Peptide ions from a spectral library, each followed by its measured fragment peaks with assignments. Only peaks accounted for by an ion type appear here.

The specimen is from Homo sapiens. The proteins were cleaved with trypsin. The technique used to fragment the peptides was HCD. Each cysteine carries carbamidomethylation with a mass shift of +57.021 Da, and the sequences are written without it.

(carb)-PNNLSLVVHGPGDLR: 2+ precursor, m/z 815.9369
[
141.065 ... 12 <b1>
175.118 ... 12 <y1>
255.108 ... 12 <b2>
288.202 ... 100 <y2>
341.156 ... 16 <a3>
369.151 ... 74 <b3>
482.235 ... 59 <b4>
551.258 ... 22 <b5-H2O>
557.305 ... 16 <y5>
569.267 ... 12 <b5>
614.325 ... 80 <y6>
664.342 ... 25 <b6-H2O>
751.384 ... 89 <y7>
781.416 ... 24 <b7>
850.451 ... 80 <y8>
949.520 ... 51 <y9>
1062.608 ... 39 <y10>
1149.636 ... 100 <y11>
1262.724 ... 19 <y12>
1343.664 ... 20 <b13>
]
Assignment confidence: 0.99

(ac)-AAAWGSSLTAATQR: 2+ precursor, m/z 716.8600
[
159.091 ... 39 <immonium W>
175.119 ... 8 <y1>
185.092 ... 51 <b2>
228.134 ... 15 <a3>
256.129 ... 77 <b3>
303.176 ... 4 <y2>
404.225 ... 18 <y3>
414.215 ... 6 <a4>
442.209 ... 19 <b4>
475.262 ... 21 <y4>
499.228 ... 21 <b5>
546.299 ... 22 <y5>
647.344 ... 35 <y6>
760.432 ... 18 <y7>
847.461 ... 21 <y8>
934.493 ... 30 <y9>
973.509 ... 10 <y10-H2O>
991.515 ... 100 <y10>
1177.597 ... 32 <y11>
]
Assignment confidence: 0.99